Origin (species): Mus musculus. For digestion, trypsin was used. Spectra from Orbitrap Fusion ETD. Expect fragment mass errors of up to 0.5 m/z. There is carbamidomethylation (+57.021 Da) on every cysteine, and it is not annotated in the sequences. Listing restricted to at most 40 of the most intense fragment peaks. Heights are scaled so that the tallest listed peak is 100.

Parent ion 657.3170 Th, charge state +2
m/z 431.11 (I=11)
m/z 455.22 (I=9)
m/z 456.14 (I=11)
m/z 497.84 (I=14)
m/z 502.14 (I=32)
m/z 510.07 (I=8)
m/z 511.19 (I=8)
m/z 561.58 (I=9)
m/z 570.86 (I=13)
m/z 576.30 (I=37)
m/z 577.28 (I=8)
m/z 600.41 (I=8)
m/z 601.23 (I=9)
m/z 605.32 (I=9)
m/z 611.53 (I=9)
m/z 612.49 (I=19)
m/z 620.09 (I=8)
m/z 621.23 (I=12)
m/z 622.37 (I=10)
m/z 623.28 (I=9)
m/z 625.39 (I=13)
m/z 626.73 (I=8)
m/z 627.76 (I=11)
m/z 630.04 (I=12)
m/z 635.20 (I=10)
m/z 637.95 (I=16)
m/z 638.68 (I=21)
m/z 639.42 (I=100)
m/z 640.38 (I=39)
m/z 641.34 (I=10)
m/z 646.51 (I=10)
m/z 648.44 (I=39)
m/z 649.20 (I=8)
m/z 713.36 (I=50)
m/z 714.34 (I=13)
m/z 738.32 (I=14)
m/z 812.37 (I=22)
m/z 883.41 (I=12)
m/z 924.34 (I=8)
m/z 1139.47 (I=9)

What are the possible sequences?
[+42.0106]-MEQAVHGESKR
Est. probability: 99%

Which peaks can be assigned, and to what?
* 431.11 = b3
* 502.14 = b4
* 570.86 = y10^2
* 576.30 = y5
* 577.28 = y5 M+1
* 601.23 = b5
* 648.44 = p-H2O^2
* 713.36 = y6
* 714.34 = y6 M+1
* 738.32 = b6
* 812.37 = y7
* 883.41 = y8
* 924.34 = b8
* 1139.47 = b10

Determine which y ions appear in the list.
y5, y6, y7, y8 and y10.

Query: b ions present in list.
b3, b4, b5, b6, b8 and b10.

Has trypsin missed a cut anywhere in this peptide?
The enzyme failed to cut after K10, giving a count of 1.